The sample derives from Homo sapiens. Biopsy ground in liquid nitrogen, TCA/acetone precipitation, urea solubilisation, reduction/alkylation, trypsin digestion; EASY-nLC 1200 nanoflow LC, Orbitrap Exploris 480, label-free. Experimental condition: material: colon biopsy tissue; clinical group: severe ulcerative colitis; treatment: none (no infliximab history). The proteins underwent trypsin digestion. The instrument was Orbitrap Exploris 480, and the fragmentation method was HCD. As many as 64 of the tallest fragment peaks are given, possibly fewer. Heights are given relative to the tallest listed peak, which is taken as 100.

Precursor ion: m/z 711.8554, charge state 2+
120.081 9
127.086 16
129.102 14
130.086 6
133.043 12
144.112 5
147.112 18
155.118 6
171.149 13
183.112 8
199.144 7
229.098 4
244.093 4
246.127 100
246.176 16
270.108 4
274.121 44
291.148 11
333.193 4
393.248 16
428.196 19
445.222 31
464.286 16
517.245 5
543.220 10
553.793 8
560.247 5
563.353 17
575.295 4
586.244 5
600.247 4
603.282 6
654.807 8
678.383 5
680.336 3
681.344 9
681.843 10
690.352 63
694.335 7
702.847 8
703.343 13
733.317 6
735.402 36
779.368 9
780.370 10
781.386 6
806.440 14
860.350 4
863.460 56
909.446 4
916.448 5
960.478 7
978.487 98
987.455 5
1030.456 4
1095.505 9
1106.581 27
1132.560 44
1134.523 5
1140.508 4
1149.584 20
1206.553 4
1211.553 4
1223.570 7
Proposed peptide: C[+57.0215]LK[+43.0058]DGAGDVAFVK
ID confidence: 0.90
Mods: carbamidomethylation on C1 and carbamylation on K3 | Formula: C61H99N17O20S | Monoisotopic mass: 1421.6973 Da | Precursor mass error: -0.7 ppm | Share of listed intensity explained: 66% | Cleavages seen: 10 of 12 | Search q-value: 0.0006 | Neutral mass: 1421.696 Da | Order not shown by the fragments: C1-L2, F11-V12
Peak annotations: {"246.127": "a2", "978.487": "y10", "863.460": "y9", "1132.560": "y11-17", "274.121": "b2", "735.402": "y7", "445.222": "b3", "1149.584": "y11", "428.196": "b3-17", "147.112": "y1", "563.353": "y5", "464.286": "y4", "393.248": "y3", "129.102": "y1-18", "806.440": "y8", "703.343": "precursor-17^2", "133.043": "a1", "543.220": "b4-17", "120.081": "immonium F", "702.847": "precursor-18^2", "960.478": "y10-18", "130.086": "y1-17", "560.247": "b4", "678.383": "y6", "575.295": "y11^2", "244.093": "internal-DGA", "600.247": "b5-17", "860.350": "b8", "1030.456": "b10"}